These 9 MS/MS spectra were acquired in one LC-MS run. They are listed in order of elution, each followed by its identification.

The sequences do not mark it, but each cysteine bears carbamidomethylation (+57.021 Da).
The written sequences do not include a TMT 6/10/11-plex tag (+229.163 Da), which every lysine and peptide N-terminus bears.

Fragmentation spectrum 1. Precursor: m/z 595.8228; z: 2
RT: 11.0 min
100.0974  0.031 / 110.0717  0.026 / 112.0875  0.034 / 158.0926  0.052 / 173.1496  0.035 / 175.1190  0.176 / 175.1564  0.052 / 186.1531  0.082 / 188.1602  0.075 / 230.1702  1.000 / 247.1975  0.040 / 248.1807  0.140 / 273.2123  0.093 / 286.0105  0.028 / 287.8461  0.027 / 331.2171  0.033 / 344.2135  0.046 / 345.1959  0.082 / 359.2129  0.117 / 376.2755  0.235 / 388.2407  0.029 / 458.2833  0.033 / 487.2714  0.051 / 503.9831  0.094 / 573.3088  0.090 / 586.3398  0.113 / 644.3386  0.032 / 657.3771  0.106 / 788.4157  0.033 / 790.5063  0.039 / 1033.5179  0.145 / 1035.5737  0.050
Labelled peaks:
  175.1190 y1+ +R
  359.2129 b1+ +E
  487.2714 b2+ +Q
  586.3398 b3+ +V
  657.3771 b4+ +A
  788.4157 b5+ +M
  158.0926 y1-NH3+
  331.2171 a1+
  112.0875 Imm-R-NH3
  230.1702 cleaved tag
Peptide: EQVAMVER
Chance of being right: 99%
Mass error: -1.5 ppm
Intensity explained: 53%

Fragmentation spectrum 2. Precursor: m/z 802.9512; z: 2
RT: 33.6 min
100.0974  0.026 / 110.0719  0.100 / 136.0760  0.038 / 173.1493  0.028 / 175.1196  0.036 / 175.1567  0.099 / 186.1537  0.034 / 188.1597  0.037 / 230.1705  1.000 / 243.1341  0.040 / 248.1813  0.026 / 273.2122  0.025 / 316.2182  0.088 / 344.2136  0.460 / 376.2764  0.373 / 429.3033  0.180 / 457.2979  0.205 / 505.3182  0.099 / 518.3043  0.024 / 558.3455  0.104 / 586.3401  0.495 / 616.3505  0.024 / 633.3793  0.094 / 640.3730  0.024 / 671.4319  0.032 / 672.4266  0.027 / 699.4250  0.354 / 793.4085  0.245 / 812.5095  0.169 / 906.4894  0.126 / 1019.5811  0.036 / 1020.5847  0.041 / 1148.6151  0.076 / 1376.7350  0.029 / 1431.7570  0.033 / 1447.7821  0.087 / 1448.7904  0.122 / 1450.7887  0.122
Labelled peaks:
  376.2764 y1+ +K
  505.3182 y2+ +E
  633.3793 y3+ +Q
  793.4085 y4+ +C
  906.4894 y5+ +I
  1019.5811 y6+ +L
  1148.6151 y7+ +E
  344.2136 b1+ +N
  457.2979 b2+ +I
  586.3401 b3+ +E
  699.4250 b4+ +L
  812.5095 b5+ +I
  616.3505 y3-NH3+
  316.2182 a1+
  429.3033 a2+
  558.3455 a3+
  671.4319 a4+
  243.1341 internal IE
  230.1705 cleaved tag
  1020.5847 y6+ iso1
Peptide: NIELICQEK
Chance of being right: 99%
Mass error: -8.1 ppm
Intensity explained: 82%

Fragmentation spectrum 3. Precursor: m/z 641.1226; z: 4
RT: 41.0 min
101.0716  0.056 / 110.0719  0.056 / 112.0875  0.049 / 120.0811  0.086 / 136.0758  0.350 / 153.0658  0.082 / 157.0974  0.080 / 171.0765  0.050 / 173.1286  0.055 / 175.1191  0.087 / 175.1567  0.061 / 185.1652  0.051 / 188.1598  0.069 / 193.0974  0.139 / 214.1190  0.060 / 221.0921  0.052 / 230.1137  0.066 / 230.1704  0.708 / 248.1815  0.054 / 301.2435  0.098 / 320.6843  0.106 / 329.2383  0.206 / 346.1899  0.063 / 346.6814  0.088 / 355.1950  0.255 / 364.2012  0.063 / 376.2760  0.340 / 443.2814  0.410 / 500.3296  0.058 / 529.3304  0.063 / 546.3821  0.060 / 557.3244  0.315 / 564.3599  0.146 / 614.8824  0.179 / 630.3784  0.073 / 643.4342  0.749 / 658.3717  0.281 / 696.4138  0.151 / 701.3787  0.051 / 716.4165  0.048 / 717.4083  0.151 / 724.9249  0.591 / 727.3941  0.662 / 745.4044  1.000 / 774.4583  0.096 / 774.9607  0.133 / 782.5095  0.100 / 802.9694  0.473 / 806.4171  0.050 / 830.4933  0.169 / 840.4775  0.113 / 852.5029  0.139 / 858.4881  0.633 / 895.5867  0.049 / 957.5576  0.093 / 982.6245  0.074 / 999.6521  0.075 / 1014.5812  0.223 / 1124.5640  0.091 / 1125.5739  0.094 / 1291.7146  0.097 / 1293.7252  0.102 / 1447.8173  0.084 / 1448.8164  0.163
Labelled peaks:
  376.2760 y1+ +K
  546.3821 y3+ +GI
  643.4342 y4+ +P
  999.6521 y7+ +SLR
  500.3296 y7++
  564.3599 y8++ +Q
  614.8824 y9++ +T
  696.4138 y10++ +Y
  724.9249 y11++ +G
  774.4583 y12++ +V
  802.9694 y13++ +G
  852.5029 y14++ +V
  329.2383 b1+ +V
  443.2814 b2+ +N
  557.3244 b3+ +N
  658.3717 b4+ +T
  745.4044 b5+ +S
  858.4881 b6+ +L
  957.5576 b7+ +V
  1014.5812 b8+ +G
  782.5095 y5-NH3+
  895.5867 y6-NH3+
  982.6245 y7-NH3+
  716.4165 y11-NH3++
  727.3941 b5-H2O+
  840.4775 b6-H2O+
  301.2435 a1+
  529.3304 a3+
  630.3784 a4+
  717.4083 a5+
  830.4933 a6+
  157.0974 internal VG
  193.0974 internal GY-CO
  214.1190 internal GVG
  221.0921 internal GY
  230.1137 internal TQ
  101.0716 Imm-Q
  112.0875 Imm-R-NH3
  136.0758 Imm-Y
  230.1704 cleaved tag
  774.9607 y12++ iso1
Peptide: VNNTSLVGVGYTQSLRPGIK
Chance of being right: 99%
Mass error: -5.1 ppm
Intensity explained: 83%

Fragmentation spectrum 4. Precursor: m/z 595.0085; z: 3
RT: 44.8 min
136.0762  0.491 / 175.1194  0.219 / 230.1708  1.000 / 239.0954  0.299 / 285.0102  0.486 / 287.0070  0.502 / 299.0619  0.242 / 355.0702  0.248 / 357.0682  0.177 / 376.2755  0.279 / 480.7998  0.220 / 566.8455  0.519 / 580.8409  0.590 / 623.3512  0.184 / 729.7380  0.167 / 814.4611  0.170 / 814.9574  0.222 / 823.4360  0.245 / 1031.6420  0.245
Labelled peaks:
  175.1194 y1+ +R
  623.3512 y5+
  823.4360 y7+ +AE
  480.7998 b4++
  1031.6420 b5+ +A
  580.8409 b6++ +E
  136.0762 Imm-Y
  230.1708 cleaved tag
Peptide: MKLEAEIATYR
Chance of being right: 90%
Mass error: -4.4 ppm
Intensity explained: 49%

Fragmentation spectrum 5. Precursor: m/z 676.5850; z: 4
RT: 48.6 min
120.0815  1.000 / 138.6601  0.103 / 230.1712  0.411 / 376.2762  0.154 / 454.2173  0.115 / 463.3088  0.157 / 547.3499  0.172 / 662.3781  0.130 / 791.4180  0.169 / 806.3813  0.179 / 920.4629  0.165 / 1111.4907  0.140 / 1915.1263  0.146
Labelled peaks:
  376.2762 y1+ +K
  463.3088 y2+ +S
  547.3499 b3+ +FAV
  662.3781 b4+ +D
  791.4180 b5+ +E
  920.4629 b6+ +E
  120.0815 Imm-F
  230.1712 cleaved tag
Peptide: FAVDEEFPDLSQHNNHMSK
Chance of being right: 90%
Mass error: -2.1 ppm
Intensity explained: 78%

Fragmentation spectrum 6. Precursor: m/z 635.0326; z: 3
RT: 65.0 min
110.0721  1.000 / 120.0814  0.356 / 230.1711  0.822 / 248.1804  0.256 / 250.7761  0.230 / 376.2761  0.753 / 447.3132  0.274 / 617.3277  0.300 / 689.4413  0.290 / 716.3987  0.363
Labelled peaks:
  376.2761 y1+ +K
  447.3132 y2+ +A
  689.4413 y4+ +EL
  617.3277 b3+ +LCN
  716.3987 b4+ +V
  110.0721 Imm-H
  120.0814 Imm-F
  230.1711 cleaved tag
Peptide: LCNVLFTHELAK
Chance of being right: 90%
Mass error: -2.3 ppm
Intensity explained: 90%

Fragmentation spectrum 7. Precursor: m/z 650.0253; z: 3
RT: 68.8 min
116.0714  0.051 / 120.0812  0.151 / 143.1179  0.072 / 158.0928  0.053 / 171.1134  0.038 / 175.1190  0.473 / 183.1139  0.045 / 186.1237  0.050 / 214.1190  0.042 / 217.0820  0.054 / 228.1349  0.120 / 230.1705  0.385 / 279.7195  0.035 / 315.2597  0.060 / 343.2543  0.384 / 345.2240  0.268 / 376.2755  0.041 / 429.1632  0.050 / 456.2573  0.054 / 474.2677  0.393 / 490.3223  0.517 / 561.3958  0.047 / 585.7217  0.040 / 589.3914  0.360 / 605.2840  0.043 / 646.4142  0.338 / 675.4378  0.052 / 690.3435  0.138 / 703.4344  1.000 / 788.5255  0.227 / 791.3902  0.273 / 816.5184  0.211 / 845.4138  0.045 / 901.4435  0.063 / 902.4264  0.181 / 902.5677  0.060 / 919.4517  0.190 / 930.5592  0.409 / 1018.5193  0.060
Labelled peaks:
  175.1190 y1+ +R
  345.2240 y3+ +GL
  474.2677 y4+ +E
  690.3435 y6+ +TD
  791.3902 y7+ +T
  919.4517 y8+ +Q
  1018.5193 y9+ +V
  343.2543 b1+ +L
  490.3223 b2+ +F
  589.3914 b3+ +V
  646.4142 b4+ +G
  703.4344 b5+ +G
  816.5184 b6+ +L
  930.5592 b7+ +N
  158.0928 y1-NH3+
  456.2573 y4-H2O+
  901.4435 y8-H2O+
  902.4264 y8-NH3+
  315.2597 a1+
  561.3958 a3+
  675.4378 a5+
  788.5255 a6+
  902.5677 a7+
  143.1179 internal GL-CO
  171.1134 internal GL
  186.1237 internal NV-CO
  214.1190 internal NV
  217.0820 internal TD
  228.1349 internal LN
  120.0812 Imm-F
  230.1705 cleaved tag
Peptide: LFVGGLNVQTTDEGLR
Chance of being right: 99%
Mass error: -4.5 ppm
Intensity explained: 95%

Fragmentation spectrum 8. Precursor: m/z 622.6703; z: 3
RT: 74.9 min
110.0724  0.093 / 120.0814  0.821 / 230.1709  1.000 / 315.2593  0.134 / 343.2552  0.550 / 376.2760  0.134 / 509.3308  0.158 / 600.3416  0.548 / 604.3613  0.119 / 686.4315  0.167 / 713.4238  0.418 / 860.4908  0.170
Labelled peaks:
  376.2760 y1+ +K
  604.3613 y3+ +NN
  343.2552 b1+ +L
  600.3416 b3+ +PC
  713.4238 b4+ +I
  860.4908 b5+ +F
  315.2593 a1+
  120.0814 Imm-F
  230.1709 cleaved tag
Peptide: LPCIFICENNK
Chance of being right: 99%
Mass error: -2.9 ppm
Intensity explained: 90%

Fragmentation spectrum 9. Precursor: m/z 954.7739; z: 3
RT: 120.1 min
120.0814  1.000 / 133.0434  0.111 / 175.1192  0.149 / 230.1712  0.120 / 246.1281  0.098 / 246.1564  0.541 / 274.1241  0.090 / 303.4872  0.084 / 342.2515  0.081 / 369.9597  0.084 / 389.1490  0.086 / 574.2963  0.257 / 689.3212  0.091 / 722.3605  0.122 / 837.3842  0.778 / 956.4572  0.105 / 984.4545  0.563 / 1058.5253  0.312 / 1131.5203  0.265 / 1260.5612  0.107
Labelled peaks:
  175.1192 y1+ +R
  246.1564 y2+ +A
  574.2963 y5+ +NVD
  689.3212 y6+ +D
  1058.5253 y10+
  722.3605 b4+
  837.3842 b5+ +D
  984.4545 b6+ +F
  1131.5203 b7+ +F
  1260.5612 b8+ +E
  956.4572 a6+
  246.1281 internal CL-CO
  274.1241 internal CL
  389.1490 internal CLD
  120.0814 Imm-F
  133.0434 Imm-C(cam)
  230.1712 cleaved tag
Peptide: VYDDDFFECLDGVANALDNVDAR
Chance of being right: 90%
Mass error: -0.6 ppm
Intensity explained: 95%

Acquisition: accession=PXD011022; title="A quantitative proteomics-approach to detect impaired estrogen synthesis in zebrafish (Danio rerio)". The biological material was derived from Danio rerio. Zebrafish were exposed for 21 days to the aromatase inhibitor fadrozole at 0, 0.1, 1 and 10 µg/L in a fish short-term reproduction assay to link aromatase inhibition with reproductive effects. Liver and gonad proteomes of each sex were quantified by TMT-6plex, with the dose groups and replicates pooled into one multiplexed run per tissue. Conditions of this sample: material: testis; time: 21 days exposure. Protein cleavage by trypsin. The instrument in this experiment was Q Exactive.